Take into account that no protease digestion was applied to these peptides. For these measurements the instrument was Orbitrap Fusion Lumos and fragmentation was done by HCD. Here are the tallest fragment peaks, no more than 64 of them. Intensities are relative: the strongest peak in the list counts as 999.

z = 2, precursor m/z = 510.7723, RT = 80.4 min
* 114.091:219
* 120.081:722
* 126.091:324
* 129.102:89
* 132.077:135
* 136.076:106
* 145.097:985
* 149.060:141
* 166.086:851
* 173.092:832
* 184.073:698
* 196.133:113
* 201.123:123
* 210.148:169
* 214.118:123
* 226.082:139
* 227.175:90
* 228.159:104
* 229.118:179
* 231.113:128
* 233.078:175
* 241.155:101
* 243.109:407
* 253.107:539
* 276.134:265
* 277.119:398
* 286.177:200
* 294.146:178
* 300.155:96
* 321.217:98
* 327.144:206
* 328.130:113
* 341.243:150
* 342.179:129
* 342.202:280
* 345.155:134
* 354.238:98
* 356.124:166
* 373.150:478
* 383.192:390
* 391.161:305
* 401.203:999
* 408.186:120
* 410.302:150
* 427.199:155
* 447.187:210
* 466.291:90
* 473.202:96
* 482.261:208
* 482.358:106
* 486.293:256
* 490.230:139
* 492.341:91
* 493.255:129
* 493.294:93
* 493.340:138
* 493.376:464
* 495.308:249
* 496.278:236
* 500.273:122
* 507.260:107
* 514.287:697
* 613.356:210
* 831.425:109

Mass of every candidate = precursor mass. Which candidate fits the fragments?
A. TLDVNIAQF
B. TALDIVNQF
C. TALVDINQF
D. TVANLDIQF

B, sequence TALDIVNQF.

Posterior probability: 0.99
Explained peaks:
ion	m/z
b4	401.203
a2	145.097
y1	166.086
b2	173.092
imm(F)	120.081
b5	514.287
int(NQ)	243.109
y2-NH3	277.119
b4-H2O	383.192
y3-NH3	391.161
int(LDI)	342.202
y2-H2O	276.134
a5	486.293
b5-H2O	496.278
b6	613.356
b3	286.177
int(LD)	229.118
y2	294.146
y4-NH3	490.230
int(VNQ)	342.179
int(VN)	214.118
int(LD-CO)	201.123
y3	408.186
y7-NH3	831.425
y4	507.260
int(ALD)	300.155